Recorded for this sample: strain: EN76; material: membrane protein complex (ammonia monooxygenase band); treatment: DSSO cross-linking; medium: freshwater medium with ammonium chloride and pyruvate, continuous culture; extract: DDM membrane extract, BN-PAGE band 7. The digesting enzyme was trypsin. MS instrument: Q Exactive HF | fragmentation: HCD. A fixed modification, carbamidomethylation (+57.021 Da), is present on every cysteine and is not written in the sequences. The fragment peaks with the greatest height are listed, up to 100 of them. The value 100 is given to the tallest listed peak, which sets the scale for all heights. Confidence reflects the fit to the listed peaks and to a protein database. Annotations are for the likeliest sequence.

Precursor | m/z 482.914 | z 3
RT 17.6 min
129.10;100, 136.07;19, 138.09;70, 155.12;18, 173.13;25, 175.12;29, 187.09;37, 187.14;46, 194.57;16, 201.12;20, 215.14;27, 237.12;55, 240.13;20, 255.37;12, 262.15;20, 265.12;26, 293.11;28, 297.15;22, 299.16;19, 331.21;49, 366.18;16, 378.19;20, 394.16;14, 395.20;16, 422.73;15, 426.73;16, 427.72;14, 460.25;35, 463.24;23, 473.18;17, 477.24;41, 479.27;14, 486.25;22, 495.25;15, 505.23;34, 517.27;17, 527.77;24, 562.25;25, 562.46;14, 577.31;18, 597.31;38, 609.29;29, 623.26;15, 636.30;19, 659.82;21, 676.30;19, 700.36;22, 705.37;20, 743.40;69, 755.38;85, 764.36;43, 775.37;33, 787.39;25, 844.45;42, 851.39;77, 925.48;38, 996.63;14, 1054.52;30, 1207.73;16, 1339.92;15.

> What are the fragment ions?
136.07 (immonium Y) | 175.12 (y1) | 299.16 (y5++) | 331.21 (y3) | 378.19 (y7++) | 394.16 (internal-TYE) | 395.20 (internal-VGTH) | 427.72 (y8++) | 460.25 (y4) | 463.24 (y9++) | 477.24 (parent-NH3+++) | 505.23 (b4-NH3) | 527.77 (y10++) | 597.31 (y5) | 659.82 (y12++) | 755.38 (y7) | 925.48 (y9) | 1054.52 (y10)

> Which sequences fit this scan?
KTYEAVGTHEGVR (99%)